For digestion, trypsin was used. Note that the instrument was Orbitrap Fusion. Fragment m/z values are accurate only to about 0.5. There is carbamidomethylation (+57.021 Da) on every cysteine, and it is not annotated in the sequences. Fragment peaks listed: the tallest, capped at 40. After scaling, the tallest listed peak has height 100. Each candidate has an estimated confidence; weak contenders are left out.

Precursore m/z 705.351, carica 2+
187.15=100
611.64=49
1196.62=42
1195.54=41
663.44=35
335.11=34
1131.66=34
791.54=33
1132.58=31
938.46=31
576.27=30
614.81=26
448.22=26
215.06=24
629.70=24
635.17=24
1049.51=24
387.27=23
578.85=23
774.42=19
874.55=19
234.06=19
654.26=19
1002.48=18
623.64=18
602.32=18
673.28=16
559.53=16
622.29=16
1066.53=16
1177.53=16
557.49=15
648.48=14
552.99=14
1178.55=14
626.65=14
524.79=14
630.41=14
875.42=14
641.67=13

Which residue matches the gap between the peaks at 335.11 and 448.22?
The two peaks differ by 113.11; this matches leucine or isoleucine (L/I), residue mass 113.08.

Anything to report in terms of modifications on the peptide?
Yes, it is modified: oxidation on M5.

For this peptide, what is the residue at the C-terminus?
K (lysine).

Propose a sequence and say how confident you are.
{"TIEQM(ox)QSQLTSK": "near certain"}

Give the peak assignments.
234.06	y2
335.11	y3
448.22	y4
576.27	y5
663.44	y6
791.54	y7
938.46	y8
1066.53	y9
1195.54	y10
215.06	b2
774.42	y7-NH3
387.27	y7-H2O++
1049.51	y9-NH3
524.79	y9-H2O++
1177.53	y10-H2O
602.32	b5-NH3
187.15	a2
1178.55	y10-H2O 13C

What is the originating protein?
CRS1 / YhbY (CRM) domain-containing protein (EMB1865, Q9LS51), residues 784 to 795 (not unique: other genes encoding it, 2).

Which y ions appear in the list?
y2, y3, y4, y5, y6, y7, y8, y9 and y10.